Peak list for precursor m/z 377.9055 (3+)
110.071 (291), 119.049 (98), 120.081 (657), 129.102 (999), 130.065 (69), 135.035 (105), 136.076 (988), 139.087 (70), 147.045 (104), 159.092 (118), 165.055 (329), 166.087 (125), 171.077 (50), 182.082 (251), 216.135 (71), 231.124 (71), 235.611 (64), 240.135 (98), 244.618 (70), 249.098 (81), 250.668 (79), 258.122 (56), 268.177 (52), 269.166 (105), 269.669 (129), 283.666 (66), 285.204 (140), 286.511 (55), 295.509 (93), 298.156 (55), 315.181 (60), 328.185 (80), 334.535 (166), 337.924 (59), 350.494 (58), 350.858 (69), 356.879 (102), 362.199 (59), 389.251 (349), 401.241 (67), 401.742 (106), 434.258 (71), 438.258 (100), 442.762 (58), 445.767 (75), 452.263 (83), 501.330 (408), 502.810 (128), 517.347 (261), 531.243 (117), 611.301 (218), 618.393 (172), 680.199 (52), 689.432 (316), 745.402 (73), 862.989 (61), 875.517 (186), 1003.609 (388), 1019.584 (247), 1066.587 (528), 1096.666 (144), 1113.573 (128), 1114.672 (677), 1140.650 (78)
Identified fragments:
389.251	y3 +TRL
517.347	y4 +K
618.393	y5 +T
689.432	y6 +A
875.517	y7 +W
438.258	y7 2+
1003.609	y8 +K
129.102	b2 2+ +KK
159.092	imm(W)
Best candidate: KKWATKTRL (0.99)
Modifications: none
From protein: U3 small nucleolar RNA-associated protein 6 homolog (UTP6, Q9NYH9)
Location: 118-126
Residues the ladder does not order: T7-L9

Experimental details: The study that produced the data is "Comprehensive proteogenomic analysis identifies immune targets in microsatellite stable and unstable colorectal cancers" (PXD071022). Species sampled: Homo sapiens. The sample: material: primary tumor tissue (colon); clinical group: colorectal adenocarcinoma; extract: HLA class I peptides (W6/32 immunoprecipitation). Sample preparation did not include digestion with a protease. Instrument: Orbitrap Ascend.